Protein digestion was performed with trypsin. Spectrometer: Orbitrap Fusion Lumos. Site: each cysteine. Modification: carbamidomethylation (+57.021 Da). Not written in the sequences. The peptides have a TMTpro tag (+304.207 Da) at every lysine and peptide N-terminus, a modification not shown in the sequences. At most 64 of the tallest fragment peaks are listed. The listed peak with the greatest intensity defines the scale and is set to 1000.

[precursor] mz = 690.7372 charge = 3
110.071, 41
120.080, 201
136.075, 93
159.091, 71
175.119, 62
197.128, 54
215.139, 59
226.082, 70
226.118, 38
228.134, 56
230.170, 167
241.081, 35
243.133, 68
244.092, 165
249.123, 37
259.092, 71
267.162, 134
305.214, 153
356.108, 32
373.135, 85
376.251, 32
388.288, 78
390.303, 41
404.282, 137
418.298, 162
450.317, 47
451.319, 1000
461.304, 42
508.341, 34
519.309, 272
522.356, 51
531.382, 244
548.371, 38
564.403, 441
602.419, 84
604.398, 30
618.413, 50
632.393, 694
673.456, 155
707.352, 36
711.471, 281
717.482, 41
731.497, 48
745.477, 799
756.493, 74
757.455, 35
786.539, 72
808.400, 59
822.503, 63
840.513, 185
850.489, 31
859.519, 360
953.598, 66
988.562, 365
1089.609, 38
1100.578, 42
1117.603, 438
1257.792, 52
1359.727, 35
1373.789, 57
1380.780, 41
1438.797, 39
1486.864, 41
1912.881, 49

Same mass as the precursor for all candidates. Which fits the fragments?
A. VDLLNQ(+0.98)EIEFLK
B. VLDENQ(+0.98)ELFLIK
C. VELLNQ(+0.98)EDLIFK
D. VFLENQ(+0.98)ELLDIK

A, which is VDLLNQ(+0.98)EIEFLK.

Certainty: 0.95
Alternative assignments: VDLLN(+0.98)QEIEFLK (0.05)
Explained peaks, taking the likeliest candidate:
mz,ion
120.080,F immonium
215.139,int(EI-CO)
228.134,int(LN)
241.081,int(Q(+0.98)E-H2O)
243.133,int(EI)
244.092,int(NQ(+0.98))
259.092,int(Q(+0.98)E)
305.214,whole tag
373.135,int(NQ(+0.98)E)
404.282,b1
451.319,y1
519.309,b2
564.403,y2
604.398,a3
632.393,b3
711.471,y3
717.482,a4
745.477,b4
822.503,y4-H2O
840.513,y4
859.519,b5
953.598,y5
988.562,b6
1089.609,a7
1100.578,b7-NH3
1117.603,b7
1359.727,b9
1438.797,y9